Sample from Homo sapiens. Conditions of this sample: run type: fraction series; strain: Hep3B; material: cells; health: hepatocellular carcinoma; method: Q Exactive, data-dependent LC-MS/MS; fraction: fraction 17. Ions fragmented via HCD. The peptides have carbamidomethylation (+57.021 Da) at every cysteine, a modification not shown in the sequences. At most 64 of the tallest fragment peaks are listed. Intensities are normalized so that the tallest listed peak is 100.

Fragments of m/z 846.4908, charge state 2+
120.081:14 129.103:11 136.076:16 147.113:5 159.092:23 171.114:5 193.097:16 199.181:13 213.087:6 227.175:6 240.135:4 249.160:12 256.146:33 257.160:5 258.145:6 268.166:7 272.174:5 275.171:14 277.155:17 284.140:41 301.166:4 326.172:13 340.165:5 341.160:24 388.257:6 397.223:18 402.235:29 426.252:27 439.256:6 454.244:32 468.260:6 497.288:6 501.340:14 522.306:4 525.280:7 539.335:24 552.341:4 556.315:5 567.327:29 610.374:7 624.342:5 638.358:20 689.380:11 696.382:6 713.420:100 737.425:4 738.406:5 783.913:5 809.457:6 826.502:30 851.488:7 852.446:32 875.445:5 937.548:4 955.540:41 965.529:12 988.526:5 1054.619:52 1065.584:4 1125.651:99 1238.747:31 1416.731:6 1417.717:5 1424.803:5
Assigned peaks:
147.113 y1+
275.171 y2+
388.257 y3+
501.340 y4+
713.420 y6+
826.502 y7+
955.540 y8+
1054.619 y9+
1125.651 y10+
1238.747 y11+
1424.803 y12+
171.114 b2+
268.166 b3+
454.244 b4+
567.327 b5+
638.358 b6+
737.425 b7+
129.103 y1-H2O+
257.160 y2-H2O+
258.145 y2-NH3+
696.382 y6-NH3+
937.548 y8-H2O+
426.252 a4+
539.335 a5+
610.374 a6+
199.181 LI-CO internal
213.087 PD internal
227.175 LI internal
256.146 PW-CO internal
284.140 PW internal
326.172 IPD internal
341.160 GPW internal
397.223 PWL internal
439.256 VEIP internal
468.260 PWLA internal
159.092 imm. W
Best hit: LGPWLAVEIPDLIQK
Confidence: 99%
Other candidates: none found
PTMs: none
Molecular formula: C81H130N18O21
Calculated mass: 1690.9658 Da
Intensity explained: 75%
Source protein: Ubiquitin-fold modifier-conjugating enzyme 1 (UFC1, Q9Y3C8)
Order not fixed by the main ion series: L1-G2, P10-D11